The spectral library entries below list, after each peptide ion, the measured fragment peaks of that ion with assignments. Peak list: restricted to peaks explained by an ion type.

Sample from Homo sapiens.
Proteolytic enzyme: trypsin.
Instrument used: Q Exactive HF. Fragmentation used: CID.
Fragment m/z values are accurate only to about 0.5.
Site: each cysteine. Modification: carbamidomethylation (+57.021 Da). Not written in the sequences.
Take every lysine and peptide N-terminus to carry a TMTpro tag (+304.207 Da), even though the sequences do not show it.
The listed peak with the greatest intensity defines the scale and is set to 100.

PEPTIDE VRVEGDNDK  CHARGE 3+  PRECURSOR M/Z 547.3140
394.75 (21) b4++
404.33 (4) b1
451.32 (41) y1
452.24 (4) y1 isotope
471.77 (18) b6-H2O++
480.95 (100) b6++
529.25 (16) b7-NH3++ or b7-H2O++
566.29 (7) y2
595.53 (57) b8++
642.40 (4) b3-NH3
680.36 (40) y3
681.32 (11) y3 isotope
852.43 (10) y5
960.55 (8) b6
1189.61 (5) b8
Confidence in the match: probable

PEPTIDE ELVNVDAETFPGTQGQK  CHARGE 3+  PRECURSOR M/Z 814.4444
451.32 (16) y1
510.45 (63) y7++
523.42 (13) b7++
579.37 (6) y2
583.79 (12) y8++
587.83 (10) b8++
628.47 (10) b3-H2O
629.48 (66) b9-H2O++
634.50 (5) y9++
636.39 (31) y3
637.37 (4) y3 isotope
638.53 (17) b9++
646.40 (4) b3
703.08 (100) b10-H2O++
764.45 (12) y4
839.53 (3) b13++
859.49 (11) b5
865.49 (4) y5
922.50 (5) y6
932.03 (6) b15++
974.57 (7) b6
1001.56 (9) y7-H2O
1019.58 (99) y7
1020.59 (25) y7 isotope
1045.59 (5) b7
1166.61 (5) y8
1167.67 (3) y8 isotope
1174.60 (5) b8
1257.62 (7) b9-H2O
1275.68 (7) b9
1404.71 (6) b10-H2O
1422.76 (38) b10
1423.74 (14) b10 isotope
Confidence in the match: secure

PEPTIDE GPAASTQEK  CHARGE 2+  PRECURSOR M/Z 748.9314
362.20 (51) b1
451.35 (77) y1
530.36 (44) b3
580.31 (42) y2
601.35 (79) b4
688.34 (45) b5
708.47 (39) y3
739.94 (95) precursor-H2O++
789.48 (16) b6
809.46 (44) y4
896.52 (100) y5
897.56 (14) y5 isotope
917.55 (46) b7
967.50 (62) y6
1046.54 (84) b8
1135.63 (98) y8
1136.58 (18) y8 isotope
Confidence in the match: secure